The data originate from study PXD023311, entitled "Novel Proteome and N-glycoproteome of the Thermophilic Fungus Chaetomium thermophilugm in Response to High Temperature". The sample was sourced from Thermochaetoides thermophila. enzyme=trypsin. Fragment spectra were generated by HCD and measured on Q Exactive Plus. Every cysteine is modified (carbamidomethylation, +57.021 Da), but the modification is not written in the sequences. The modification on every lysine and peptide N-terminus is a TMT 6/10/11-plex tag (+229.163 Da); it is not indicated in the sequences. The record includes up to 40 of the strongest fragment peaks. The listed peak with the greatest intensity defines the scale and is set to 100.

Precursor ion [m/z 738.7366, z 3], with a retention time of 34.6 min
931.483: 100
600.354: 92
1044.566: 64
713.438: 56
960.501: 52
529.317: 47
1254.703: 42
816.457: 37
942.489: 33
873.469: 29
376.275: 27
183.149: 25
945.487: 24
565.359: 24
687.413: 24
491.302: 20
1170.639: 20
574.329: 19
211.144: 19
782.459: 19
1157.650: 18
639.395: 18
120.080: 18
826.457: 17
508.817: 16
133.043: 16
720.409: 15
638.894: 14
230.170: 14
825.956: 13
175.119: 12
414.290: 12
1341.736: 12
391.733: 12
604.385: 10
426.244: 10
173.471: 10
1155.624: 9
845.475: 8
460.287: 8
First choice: ALN(+0.98)ALCSPLIDELNTALR
ID confidence: very high, 99%
Close rivals: nothing close
Molecular formula: C93[13C]4H165N24[15N]O31S
Matched intensity: 73%
Bonds covered: 14 of 17
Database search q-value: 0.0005
Source protein: Probable enoyl-CoA hydratase, mitochondrial (CTHT_0070770, G0SFG9)
Residues: 57-74
Species: Chaetomium thermophilum
Measured neutral mass: 2213.188 Da
Assigned peaks:
133.043,imm(C(cam))
175.119,y1
183.149,PL-CO internal
211.144,PL internal
230.170,tag ion
414.290,b2
460.287,y4
529.317,b3
574.329,y5
600.354,b4
687.413,y6
713.438,b5
816.457,y7
845.475,a6
873.469,b6
931.483,y8
942.489,b7-H2O
960.501,b7
1044.566,y9
1157.650,y10
1170.639,b9
1254.703,y11
1341.736,y12